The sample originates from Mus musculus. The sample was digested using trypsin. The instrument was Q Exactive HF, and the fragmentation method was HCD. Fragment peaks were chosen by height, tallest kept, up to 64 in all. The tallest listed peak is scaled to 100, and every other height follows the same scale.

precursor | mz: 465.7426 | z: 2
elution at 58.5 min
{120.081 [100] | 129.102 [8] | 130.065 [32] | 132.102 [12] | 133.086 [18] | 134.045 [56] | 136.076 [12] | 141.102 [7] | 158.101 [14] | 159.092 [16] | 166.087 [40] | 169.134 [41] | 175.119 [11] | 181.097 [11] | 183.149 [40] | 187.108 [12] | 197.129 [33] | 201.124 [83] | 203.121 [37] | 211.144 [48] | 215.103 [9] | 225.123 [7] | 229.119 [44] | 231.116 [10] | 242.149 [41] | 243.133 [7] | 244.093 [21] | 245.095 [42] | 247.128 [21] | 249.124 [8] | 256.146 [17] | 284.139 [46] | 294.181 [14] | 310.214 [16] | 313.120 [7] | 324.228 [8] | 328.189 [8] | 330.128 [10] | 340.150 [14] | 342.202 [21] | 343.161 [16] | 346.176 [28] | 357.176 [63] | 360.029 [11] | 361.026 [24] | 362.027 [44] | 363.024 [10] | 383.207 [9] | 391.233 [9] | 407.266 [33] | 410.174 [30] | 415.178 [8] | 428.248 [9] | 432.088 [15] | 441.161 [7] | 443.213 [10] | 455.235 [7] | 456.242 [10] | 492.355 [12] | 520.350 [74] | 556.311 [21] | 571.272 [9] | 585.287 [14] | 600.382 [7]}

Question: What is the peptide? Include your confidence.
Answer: DILQDVLD
Estimated confidence: 95%
Runners-up: nothing close

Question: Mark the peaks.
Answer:
| m/z | ion |
|---|---|
| 134.045 | y1 |
| 247.128 | y2 |
| 229.119 | b2 |
| 342.202 | b3 |
| 585.287 | b5 |
| 328.189 | y3-H2O |
| 443.213 | y4-H2O |
| 571.272 | y5-H2O |
| 201.124 | a2 |

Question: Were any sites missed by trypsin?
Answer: Missed sites: 0.